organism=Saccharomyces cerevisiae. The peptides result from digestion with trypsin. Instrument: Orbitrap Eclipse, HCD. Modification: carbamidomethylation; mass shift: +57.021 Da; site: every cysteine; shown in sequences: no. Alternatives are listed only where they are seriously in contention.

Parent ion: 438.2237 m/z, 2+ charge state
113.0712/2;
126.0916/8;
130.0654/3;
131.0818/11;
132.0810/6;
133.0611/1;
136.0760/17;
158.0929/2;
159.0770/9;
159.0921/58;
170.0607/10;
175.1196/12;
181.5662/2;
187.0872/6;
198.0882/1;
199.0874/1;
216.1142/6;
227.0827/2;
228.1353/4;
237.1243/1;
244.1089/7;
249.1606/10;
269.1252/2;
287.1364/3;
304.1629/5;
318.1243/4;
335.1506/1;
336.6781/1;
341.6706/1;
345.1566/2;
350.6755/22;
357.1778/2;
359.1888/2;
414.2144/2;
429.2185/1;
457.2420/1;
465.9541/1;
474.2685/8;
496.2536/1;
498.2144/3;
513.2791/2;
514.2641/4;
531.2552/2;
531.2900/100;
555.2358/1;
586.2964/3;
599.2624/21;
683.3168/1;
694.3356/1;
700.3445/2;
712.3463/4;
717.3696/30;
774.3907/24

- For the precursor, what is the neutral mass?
  Taking the proton mass 1.00728 off the m/z and then multiplying by 2 gives 874.433 Da.

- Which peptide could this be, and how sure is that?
  #1 TGWGK[Acetyl]ER	0.99

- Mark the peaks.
  175.1196 = y1+, 304.1629 = y2+, 474.2685 = y3+, 531.2900 = y4+, 717.3696 = y5+, 359.1888 = y5++, 774.3907 = y6+, 159.0770 = b2+, 345.1566 = b3+, 158.0929 = y1-NH3+, 287.1364 = y2-NH3+, 457.2420 = y3-NH3+, 513.2791 = y4-H2O+, 514.2641 = y4-NH3+, 700.3445 = y5-NH3+, 350.6755 = y5-NH3++, 683.3168 = b6-H2O+, 131.0818 = a2+, 429.2185 = p-H2O++, 216.1142 = internal GW-CO, 228.1353 = internal GK[Acetyl], 244.1089 = internal GW, 357.1778 = internal GK[Acetyl]E, 414.2144 = internal WGK[Acetyl], 126.0916 = K(ac)-NH3 immonium, 159.0921 = W immonium

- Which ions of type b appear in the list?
  b2 and b3.